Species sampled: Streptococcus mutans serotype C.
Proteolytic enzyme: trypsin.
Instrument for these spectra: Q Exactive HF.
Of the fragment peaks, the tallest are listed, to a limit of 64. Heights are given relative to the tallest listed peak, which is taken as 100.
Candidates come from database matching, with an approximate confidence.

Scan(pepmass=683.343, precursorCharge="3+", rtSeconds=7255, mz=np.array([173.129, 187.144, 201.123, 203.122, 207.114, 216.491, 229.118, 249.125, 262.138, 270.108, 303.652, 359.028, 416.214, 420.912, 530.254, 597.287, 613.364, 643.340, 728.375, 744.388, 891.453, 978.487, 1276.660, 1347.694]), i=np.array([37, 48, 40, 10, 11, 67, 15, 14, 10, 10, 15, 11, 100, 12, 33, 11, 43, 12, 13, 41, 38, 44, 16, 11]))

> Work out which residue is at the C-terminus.
Lysine (K).

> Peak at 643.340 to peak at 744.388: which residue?
Measured gap 101.048 versus residue mass 101.048: a match to threonine (T).

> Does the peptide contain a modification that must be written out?
No, there is none to report.

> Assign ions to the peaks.
262.138	y2
416.214	y4
530.254	y5
643.340	y6
744.388	y7
891.453	y8
978.487	y9
229.118	b2
728.375	b7
597.287	b6-18
201.123	a2
249.125	FT internal
270.108	PGD internal

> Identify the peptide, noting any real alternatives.
IDGESILDNISFTLNPGDK (high, 99%)